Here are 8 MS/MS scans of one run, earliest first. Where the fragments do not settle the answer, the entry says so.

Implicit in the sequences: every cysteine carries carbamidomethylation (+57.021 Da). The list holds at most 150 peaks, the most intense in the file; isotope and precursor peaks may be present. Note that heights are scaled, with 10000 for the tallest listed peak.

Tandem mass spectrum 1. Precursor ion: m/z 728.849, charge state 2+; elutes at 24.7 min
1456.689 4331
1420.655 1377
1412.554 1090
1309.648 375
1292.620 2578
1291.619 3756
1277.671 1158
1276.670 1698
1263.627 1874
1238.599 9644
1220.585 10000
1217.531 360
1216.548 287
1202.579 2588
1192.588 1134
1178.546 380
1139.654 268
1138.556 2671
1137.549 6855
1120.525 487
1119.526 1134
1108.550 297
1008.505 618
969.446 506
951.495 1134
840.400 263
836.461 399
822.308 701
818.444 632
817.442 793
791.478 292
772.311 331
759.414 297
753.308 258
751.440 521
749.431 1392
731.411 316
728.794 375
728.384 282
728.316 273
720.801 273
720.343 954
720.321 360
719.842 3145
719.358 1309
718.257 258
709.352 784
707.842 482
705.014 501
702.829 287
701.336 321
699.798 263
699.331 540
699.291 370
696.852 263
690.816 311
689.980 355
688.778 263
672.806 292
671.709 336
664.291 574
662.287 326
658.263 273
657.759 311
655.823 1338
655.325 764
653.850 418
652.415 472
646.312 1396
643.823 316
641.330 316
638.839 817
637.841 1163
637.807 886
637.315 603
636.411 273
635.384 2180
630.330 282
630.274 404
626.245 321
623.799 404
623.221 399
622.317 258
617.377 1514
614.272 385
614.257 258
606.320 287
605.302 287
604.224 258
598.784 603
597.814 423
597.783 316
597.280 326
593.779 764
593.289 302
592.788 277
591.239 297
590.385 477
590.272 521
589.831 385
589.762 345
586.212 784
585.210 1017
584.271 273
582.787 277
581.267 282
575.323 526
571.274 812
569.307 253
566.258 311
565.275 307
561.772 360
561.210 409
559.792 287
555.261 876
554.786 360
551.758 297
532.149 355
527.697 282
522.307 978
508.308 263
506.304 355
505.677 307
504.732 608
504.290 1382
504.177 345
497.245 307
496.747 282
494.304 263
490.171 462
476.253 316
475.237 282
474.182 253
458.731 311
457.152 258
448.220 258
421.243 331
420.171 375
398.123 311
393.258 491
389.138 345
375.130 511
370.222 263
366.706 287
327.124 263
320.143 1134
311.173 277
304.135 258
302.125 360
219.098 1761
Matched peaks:
* 219.098 = y2 +AE
* 320.143 = y3 +T
* 822.308 = y8
* 522.307 = b5
* 635.384 = b6 +I
* 749.431 = b7 +N
* 836.461 = b8 +S
* 951.495 = b9 +D
* 476.253 = b9^2
* 1008.505 = b10 +G
* 1137.549 = b11 +E
* 1238.599 = b12 +T
* 1309.648 = b13 +A
* 655.325 = b13^2
* 504.290 = b5-H2O
* 617.377 = b6-H2O
* 731.411 = b7-H2O
* 366.706 = b7-NH3^2
* 1119.526 = b11-H2O
* 1220.585 = b12-H2O
* 1291.619 = b13-H2O
* 646.312 = b13-H2O^2
* 719.842 = precursor-H2O^2
* 1456.689 = precursor
* 720.343 = precursor-H2O^2 isotope
* 1120.525 = b11-H2O isotope
* 1138.556 = b11 isotope
* 1292.620 = b13-H2O isotope
Best candidate: IGHLTINSDGETAE, 0.99
Elemental formula: C60H97N17O25
Theoretical neutral mass: 1455.6842 Da
Residues the ladder does not order: I1-T5

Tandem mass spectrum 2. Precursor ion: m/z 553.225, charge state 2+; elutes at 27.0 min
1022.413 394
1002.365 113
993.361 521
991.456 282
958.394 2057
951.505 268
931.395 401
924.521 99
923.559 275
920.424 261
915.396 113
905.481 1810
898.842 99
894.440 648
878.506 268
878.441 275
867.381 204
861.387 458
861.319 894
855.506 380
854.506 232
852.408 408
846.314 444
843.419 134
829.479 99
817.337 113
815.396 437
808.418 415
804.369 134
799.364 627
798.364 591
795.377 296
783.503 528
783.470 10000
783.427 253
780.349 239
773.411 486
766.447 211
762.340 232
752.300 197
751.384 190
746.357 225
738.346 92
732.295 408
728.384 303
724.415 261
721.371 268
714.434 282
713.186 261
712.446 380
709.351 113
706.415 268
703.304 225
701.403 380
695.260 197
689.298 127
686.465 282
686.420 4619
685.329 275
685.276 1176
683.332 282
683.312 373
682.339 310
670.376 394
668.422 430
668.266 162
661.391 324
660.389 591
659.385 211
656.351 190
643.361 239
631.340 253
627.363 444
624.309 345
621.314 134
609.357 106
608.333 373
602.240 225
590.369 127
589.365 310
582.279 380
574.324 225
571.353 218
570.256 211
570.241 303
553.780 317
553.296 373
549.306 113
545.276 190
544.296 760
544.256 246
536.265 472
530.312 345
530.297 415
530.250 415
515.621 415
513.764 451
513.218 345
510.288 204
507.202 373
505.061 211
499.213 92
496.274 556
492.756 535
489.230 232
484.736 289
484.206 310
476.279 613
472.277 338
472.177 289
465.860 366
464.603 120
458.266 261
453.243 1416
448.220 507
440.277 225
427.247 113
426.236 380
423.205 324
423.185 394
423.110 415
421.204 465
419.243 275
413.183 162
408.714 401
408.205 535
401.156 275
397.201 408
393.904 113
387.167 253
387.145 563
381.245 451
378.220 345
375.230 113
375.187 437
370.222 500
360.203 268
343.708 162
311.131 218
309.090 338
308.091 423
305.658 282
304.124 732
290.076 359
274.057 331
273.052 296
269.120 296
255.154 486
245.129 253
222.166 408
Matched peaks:
* 308.091 = y2 +CE
* 423.110 = y3 +D
* 861.319 = y7
* 245.129 = b2 +LM
* 570.256 = b5 +MHG
* 683.332 = b6 +L
* 798.364 = b7 +D
* 958.394 = b8 +C
* 290.076 = y2-H2O
* 780.349 = b7-H2O
Best candidate: LMMHGLDCE, 0.25

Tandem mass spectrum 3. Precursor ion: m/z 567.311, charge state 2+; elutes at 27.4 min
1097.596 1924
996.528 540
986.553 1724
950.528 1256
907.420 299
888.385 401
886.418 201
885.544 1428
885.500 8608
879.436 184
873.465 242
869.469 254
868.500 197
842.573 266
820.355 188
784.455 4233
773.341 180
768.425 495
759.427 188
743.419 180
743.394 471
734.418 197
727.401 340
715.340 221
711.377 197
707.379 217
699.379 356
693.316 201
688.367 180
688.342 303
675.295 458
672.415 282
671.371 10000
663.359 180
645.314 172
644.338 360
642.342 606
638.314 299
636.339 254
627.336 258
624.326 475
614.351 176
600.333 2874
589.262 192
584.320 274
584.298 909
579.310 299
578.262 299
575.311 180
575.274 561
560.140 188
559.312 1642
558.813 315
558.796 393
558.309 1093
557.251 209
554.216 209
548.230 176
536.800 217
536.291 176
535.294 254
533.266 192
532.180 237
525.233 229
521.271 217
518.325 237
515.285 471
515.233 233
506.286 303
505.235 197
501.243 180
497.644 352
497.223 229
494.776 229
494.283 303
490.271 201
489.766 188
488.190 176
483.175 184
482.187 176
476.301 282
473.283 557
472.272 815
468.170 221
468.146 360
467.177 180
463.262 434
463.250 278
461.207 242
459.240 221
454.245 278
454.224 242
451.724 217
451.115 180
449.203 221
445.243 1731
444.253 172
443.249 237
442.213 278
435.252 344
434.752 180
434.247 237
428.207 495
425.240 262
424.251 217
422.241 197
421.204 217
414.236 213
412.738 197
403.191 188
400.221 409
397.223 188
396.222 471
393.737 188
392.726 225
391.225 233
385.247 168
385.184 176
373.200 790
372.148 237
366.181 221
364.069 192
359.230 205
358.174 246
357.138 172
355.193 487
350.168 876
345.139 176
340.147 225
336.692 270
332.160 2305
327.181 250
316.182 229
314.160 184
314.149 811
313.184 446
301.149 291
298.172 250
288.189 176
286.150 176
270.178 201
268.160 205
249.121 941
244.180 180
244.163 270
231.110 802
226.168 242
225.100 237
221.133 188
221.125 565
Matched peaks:
* 244.163 = y2 +PK
* 373.200 = y3 +E
* 472.272 = y4 +V
* 600.333 = y5 +Q
* 671.371 = y6 +A
* 784.455 = y7 +I
* 392.726 = y7^2
* 885.500 = y8 +T
* 443.249 = y8^2
* 986.553 = y9 +T
* 249.121 = b2 +FT
* 350.168 = b3 +T
* 463.250 = b4 +I
* 355.193 = y3-H2O
* 327.181 = y6-H2O^2
* 434.247 = y8-H2O^2
* 231.110 = b2-H2O
* 332.160 = b3-H2O
* 445.243 = b4-H2O
* 644.338 = b6-H2O
* 645.314 = b6-NH3
* 743.394 = b7-H2O
* 221.125 = a2
* 558.309 = precursor-H2O^2
* 558.796 = precursor-NH3^2
* 298.172 = int TTI-H2O
* 313.184 = int IAQ
* 316.182 = int TTI
* 428.207 = int AQVE
* 454.224 = int QVEP
* 434.752 = y8-H2O^2 isotope
* 558.813 = precursor-H2O^2 isotope
Best candidate: FTTIAQVEPK, 0.99
Elemental formula: C52H84N12O16
Theoretical neutral mass: 1132.6128 Da
Residues the ladder does not order: P9-K10

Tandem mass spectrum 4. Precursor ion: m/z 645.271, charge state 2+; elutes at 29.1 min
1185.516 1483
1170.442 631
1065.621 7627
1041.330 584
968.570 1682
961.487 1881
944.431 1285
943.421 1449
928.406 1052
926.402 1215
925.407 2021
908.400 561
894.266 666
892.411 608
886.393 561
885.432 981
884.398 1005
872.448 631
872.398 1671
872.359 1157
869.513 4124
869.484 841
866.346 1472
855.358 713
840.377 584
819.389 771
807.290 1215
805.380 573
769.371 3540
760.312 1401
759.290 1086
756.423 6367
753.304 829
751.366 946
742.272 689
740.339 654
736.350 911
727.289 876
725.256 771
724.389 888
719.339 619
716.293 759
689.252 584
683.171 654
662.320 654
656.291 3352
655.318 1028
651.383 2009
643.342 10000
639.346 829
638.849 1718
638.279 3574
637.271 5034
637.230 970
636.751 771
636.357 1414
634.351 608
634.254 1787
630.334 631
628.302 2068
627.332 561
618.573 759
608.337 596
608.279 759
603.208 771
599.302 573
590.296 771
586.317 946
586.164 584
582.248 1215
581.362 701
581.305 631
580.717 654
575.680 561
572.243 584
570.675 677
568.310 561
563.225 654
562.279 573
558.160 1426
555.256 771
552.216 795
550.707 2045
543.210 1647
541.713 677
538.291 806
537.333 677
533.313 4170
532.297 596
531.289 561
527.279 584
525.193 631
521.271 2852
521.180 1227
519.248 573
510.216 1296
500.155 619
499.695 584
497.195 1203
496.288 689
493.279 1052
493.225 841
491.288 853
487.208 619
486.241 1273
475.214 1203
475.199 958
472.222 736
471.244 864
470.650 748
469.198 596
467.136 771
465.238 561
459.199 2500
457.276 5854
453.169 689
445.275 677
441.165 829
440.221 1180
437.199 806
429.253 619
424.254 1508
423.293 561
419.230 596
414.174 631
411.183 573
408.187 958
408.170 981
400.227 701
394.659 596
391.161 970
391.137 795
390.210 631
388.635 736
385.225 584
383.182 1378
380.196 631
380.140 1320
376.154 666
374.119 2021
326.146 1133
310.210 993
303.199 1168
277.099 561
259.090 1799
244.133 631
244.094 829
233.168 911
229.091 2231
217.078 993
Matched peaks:
* 277.099 = y2 +EE
* 634.254 = y5 +IDE
* 493.225 = b4
* 656.291 = b5 +Y
* 769.371 = b6 +I
* 884.398 = b7 +D
* 259.090 = y2-H2O
* 475.214 = b4-H2O
* 751.366 = b6-H2O
* 636.751 = precursor-NH3^2
Best candidate: IYDTYIDEEE, 0.70

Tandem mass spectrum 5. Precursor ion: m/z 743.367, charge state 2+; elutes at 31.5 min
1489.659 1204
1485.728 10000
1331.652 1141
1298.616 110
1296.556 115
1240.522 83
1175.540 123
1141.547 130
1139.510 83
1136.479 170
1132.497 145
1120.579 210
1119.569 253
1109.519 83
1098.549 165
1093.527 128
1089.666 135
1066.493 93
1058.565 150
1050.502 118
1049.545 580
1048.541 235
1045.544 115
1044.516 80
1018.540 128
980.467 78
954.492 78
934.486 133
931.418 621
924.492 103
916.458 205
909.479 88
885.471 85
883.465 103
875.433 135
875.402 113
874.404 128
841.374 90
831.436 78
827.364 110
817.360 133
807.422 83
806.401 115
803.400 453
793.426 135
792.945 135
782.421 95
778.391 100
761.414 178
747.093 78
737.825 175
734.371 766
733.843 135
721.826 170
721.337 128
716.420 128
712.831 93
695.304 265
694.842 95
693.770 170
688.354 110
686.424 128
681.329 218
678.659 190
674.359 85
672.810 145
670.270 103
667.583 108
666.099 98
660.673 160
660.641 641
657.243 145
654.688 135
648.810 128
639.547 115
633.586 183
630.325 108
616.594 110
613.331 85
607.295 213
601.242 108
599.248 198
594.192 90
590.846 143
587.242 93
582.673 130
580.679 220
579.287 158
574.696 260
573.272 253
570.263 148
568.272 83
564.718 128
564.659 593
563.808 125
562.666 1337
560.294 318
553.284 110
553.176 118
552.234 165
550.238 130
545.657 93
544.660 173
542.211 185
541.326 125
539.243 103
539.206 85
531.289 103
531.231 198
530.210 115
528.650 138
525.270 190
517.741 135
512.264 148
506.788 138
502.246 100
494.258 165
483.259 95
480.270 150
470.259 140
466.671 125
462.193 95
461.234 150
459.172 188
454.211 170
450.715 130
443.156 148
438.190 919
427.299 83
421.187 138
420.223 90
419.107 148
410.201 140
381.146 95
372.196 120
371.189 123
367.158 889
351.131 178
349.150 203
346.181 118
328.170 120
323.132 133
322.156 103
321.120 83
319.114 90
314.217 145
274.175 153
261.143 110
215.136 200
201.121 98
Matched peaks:
* 793.426 = y6
* 1048.541 = y9 +PSA
* 1119.569 = y10 +A
* 560.294 = y10^2
* 1331.652 = y12 +PD
* 694.842 = y13^2 +G
* 367.158 = b4
* 438.190 = b5 +A
* 806.401 = b9
* 420.223 = y3-NH3
* 349.150 = b4-H2O
* 916.458 = b10-H2O
* 410.201 = a5
* 734.371 = precursor-H2O^2
* 1485.728 = precursor
* 1120.579 = y10 isotope
Best candidate: PGPDAPSAIQDYVR, 0.40

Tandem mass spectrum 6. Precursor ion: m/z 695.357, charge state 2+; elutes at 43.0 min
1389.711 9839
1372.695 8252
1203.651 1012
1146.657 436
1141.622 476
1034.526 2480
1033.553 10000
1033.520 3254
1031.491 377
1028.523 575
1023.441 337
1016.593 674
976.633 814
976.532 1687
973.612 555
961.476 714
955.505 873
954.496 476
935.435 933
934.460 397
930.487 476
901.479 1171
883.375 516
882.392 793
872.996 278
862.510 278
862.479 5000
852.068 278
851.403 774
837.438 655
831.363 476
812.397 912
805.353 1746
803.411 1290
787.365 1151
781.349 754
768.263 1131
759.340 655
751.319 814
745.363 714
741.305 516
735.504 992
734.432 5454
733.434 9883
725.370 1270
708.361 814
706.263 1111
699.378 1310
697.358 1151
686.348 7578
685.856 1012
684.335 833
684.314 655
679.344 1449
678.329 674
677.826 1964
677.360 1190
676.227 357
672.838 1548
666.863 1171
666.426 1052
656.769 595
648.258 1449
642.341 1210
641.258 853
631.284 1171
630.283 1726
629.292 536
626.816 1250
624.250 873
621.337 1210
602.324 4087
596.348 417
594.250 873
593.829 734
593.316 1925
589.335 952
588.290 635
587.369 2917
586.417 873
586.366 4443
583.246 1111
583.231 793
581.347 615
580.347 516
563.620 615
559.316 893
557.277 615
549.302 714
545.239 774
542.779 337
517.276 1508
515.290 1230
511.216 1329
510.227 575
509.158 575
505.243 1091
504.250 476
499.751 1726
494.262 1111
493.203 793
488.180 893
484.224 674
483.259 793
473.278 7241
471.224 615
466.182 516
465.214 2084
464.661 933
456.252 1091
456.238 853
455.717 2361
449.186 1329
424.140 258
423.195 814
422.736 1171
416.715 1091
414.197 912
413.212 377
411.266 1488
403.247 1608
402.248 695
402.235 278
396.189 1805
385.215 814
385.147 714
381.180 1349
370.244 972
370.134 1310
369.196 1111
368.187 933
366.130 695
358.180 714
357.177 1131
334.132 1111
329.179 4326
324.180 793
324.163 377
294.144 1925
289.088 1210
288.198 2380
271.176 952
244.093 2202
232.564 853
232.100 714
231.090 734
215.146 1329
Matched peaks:
* 288.198 = y2 +IR
* 402.248 = y3 +N
* 473.278 = y4 +A
* 586.366 = y5 +L
* 733.434 = y6 +F
* 862.479 = y7 +Q(deam)
* 976.532 = y8 +N
* 1033.553 = y9 +G
* 517.276 = y9^2
* 1203.651 = y11 +GL
* 602.324 = y11^2
* 244.093 = b3 +GEG
* 357.177 = b4 +L
* 414.197 = b5 +G
* 271.176 = y2-NH3
* 385.215 = y3-NH3
* 456.252 = y4-NH3
* 396.189 = b5-H2O
* 510.227 = b6-H2O
* 511.216 = b6-NH3
* 686.348 = precursor-H2O^2
* 1389.711 = precursor
* 587.369 = y5 isotope
* 734.432 = y6 isotope
Best candidate: GEGLGNQ(deam)FLANIR, 0.98
Elemental formula: C60H96N18O20
Theoretical neutral mass: 1388.7048 Da
Residues the ladder does not order: G1-E2, I12-R13

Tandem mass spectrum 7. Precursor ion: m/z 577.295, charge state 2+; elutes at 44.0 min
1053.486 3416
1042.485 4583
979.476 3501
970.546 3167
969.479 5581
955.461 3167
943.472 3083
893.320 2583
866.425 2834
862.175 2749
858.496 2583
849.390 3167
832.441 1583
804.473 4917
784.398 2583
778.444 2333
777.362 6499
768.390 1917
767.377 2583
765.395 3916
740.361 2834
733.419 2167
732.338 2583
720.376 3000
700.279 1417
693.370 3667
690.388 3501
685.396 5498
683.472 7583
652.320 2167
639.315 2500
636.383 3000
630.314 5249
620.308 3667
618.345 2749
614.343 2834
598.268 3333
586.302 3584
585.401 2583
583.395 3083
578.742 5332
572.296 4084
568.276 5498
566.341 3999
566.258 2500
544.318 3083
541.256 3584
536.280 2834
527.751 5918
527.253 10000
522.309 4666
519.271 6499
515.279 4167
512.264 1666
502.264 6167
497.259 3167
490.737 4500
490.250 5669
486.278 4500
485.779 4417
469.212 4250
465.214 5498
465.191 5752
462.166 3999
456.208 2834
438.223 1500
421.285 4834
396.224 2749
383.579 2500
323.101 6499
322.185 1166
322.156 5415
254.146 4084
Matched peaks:
* 469.212 = y4
* 639.315 = y6 +GL
* 740.361 = y7 +T
* 969.479 = y10 +AGT
* 515.279 = b6
* 572.296 = b7 +G
* 685.396 = b8 +L
* 832.441 = b9 +F
* 979.476 = b10 +M(ox)
* 396.224 = b5-H2O
Best candidate: IAAGTTGLFM(ox)VG, 0.80

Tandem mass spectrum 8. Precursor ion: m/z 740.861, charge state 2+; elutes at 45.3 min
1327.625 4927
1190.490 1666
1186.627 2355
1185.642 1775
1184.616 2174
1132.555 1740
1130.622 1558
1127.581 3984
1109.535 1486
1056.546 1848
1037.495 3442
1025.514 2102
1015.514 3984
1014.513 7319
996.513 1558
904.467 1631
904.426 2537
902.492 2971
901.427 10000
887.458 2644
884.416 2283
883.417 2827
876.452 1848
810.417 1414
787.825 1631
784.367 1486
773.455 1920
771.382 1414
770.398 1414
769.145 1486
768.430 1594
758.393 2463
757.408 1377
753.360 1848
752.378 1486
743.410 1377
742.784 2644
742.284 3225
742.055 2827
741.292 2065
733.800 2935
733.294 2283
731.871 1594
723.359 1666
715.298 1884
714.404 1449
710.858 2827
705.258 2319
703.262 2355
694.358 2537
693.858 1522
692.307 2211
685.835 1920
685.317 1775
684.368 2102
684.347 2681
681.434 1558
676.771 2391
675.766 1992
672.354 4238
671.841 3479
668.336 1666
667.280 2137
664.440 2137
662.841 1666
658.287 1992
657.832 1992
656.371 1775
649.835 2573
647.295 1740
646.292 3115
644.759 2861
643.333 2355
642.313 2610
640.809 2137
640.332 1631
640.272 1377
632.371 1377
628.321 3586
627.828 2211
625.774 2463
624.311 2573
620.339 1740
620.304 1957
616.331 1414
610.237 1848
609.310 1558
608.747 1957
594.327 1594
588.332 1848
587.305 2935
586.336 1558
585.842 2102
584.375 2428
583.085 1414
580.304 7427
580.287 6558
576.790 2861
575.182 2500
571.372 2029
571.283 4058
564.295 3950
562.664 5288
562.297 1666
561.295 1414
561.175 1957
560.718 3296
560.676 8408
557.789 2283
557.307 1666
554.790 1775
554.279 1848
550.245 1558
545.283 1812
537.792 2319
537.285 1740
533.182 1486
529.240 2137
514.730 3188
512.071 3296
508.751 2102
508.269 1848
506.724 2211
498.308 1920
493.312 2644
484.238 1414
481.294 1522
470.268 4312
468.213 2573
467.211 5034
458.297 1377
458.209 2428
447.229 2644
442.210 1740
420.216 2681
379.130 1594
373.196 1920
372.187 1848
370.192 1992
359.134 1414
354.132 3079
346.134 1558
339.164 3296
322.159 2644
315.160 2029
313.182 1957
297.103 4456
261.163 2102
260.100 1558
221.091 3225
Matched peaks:
* 297.103 = y2 +YD
* 354.132 = y3 +G
* 467.211 = y4 +I
* 580.304 = y5 +I
* 1037.495 = y9
* 373.196 = b3 +IMQ
* 901.427 = b8
* 1014.513 = b9 +I
* 1127.581 = b10 +I
* 1184.616 = b11 +G
* 562.297 = y5-H2O
* 883.417 = b8-H2O
* 996.513 = b9-H2O
* 731.871 = precursor-H2O^2
* 468.213 = y4 isotope
* 884.416 = b8-H2O isotope
* 1015.514 = b9 isotope
Best candidate: IMQAPCTVIIGYD, 0.99
Elemental formula: C65H105N15O20S2
Theoretical neutral mass: 1479.7102 Da
Residues the ladder does not order: I1-Q3, P5-V8, Y12-D13

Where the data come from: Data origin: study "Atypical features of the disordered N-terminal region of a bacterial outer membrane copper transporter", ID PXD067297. The sample was obtained from Caulobacter vibrioides NA1000. Sample details: strain: NA1000; medium: PYE. Proteins were proteolysed with trypsin. Spectrometer: timsTOF Pro.